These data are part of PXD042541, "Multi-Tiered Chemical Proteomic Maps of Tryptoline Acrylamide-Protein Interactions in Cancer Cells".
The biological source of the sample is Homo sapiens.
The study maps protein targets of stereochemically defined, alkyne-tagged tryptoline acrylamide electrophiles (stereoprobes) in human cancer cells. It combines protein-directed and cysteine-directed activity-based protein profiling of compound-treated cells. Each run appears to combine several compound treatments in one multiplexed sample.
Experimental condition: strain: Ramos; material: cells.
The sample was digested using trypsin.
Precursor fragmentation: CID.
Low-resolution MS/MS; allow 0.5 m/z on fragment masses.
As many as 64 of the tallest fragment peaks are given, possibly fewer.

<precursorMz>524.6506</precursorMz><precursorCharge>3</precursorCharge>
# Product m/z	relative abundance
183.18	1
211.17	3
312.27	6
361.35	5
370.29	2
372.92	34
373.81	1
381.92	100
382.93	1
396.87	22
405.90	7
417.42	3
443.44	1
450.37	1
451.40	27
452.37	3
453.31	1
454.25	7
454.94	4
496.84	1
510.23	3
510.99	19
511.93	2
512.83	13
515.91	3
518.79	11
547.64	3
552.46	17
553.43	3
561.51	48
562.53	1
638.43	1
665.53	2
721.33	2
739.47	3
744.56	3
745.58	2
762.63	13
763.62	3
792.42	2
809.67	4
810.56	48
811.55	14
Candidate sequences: {"[+304.2071]-GFETAPLTK[+304.2071]": 0.99}
Mods: a TMTpro tag on the N-terminus and a TMTpro tag on K9 | Theoretical neutral mass: 1570.9216 Da | Precursor mass error: +5.3 ppm | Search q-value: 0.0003 | Protein match: Rho guanine nucleotide exchange factor 6 (ARHGEF6, Q15052) | Species: Homo sapiens | Observed mass: 1570.930 Da | Order taken from the database: G1-T4
Peak assignments: b4-H2O(2+) (361.35) | y4-H2O(2+) (372.92) | y4(2+) (381.92) | b5-H2O(2+) (396.87) | b5(2+) (405.90) | y5(2+) (417.42) | y1 (451.40) | y1 M+1 (452.37) | b6(2+) (454.25) | b7(2+) (510.99) | parent-H2O(3+) (518.79) | y2 (552.46) | y2 M+1 (553.43) | b8(2+) (561.51) | b4 (739.47) | y4-H2O (744.56) | y4-H2O M+1 (745.58) | y4 (762.63) | y4 M+1 (763.62) | b5 (810.56) | b5 M+1 (811.55)